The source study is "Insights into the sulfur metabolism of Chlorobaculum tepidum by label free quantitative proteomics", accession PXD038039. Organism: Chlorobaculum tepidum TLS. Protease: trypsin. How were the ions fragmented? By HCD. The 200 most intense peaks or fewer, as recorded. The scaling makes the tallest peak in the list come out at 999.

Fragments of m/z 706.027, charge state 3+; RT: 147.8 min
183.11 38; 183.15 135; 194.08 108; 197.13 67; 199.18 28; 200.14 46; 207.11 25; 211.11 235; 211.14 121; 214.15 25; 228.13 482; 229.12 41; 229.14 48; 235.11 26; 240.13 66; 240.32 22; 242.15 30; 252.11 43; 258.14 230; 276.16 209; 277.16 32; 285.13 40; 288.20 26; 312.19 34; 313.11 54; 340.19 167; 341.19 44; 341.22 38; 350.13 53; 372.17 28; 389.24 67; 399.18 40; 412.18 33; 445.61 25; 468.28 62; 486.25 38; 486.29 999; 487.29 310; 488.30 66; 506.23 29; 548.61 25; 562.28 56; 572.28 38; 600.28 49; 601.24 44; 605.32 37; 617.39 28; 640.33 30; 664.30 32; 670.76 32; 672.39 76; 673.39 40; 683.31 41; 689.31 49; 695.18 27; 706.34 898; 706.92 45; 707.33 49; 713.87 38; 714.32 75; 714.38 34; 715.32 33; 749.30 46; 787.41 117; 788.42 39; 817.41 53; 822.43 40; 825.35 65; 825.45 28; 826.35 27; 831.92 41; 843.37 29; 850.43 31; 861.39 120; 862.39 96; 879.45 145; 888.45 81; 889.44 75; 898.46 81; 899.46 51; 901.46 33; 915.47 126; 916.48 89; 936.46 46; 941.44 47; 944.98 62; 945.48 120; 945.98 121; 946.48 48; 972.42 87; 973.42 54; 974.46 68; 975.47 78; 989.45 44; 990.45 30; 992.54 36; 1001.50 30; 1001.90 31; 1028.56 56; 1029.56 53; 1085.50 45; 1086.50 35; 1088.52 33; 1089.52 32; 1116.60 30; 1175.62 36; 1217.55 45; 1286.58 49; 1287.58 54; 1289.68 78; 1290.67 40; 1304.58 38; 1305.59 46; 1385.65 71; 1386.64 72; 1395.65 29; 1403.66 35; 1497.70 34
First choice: VQLDSFHNFIQDSVPLEK
How sure: secure
Molecular formula: C96H146N24O30
Monoisotopic mass: 2115.0637 Da
Cleavages seen: 12 of 17
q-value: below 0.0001
Protein match: DNA-directed RNA polymerase subunit beta (rpoB, Q8KG15)
Protein positions: 29-46
Taxon: Chlorobaculum tepidum
Measured neutral mass: 2115.059 Da
Residues whose order the peaks leave open: V1-Q2, D4-F6, S13-V14, E17-K18
Ion assignments: 276.16 [y2]; 389.24 [y3]; 486.29 [y4]; 672.39 [y6]; 787.41 [y7]; 915.47 [y8]; 1028.56 [y9]; 1175.62 [y10]; 1289.68 [y11]; 713.87 [y12++]; 944.98 [y16++]; 228.13 [b2]; 341.22 [b3]; 941.44 [b8]; 1088.52 [b9]; 258.14 [y2-H2O]; 468.28 [y4-H2O]; 898.46 [y8-NH3]; 936.46 [y16-NH3++]; 211.11 [b2-NH3]; 200.14 [a2]; 183.15 [int. PL-CO]; 197.13 [int. VP]; 207.11 [int. SF-CO]; 211.14 [int. PL]; 214.15 [int. QL-CO]; 229.12 [int. LD]; 235.11 [int. SF]; 242.15 [int. QL]; 252.11 [int. HN]; 285.13 [int. FH]; 340.19 [int. PLE]; 350.13 [int. DSF]; 372.17 [int. SFH]; 399.18 [int. FHN]; 229.14 [b2 13C]; 277.16 [y2 13C]; 341.19 [int. PLE 13C]; 487.29 [y4 13C]; 488.30 [y4 13C2]; 673.39 [y6 13C]; 788.42 [y7 13C]; 899.46 [y8-NH3 13C]; 916.48 [y8 13C]; 945.48 [y16++ 13C]; 945.98 [y16++ 13C2]; 946.48 [y16++ 13C3]; 1029.56 [y9 13C]; 1089.52 [b9 13C]; 1290.67 [y11 13C]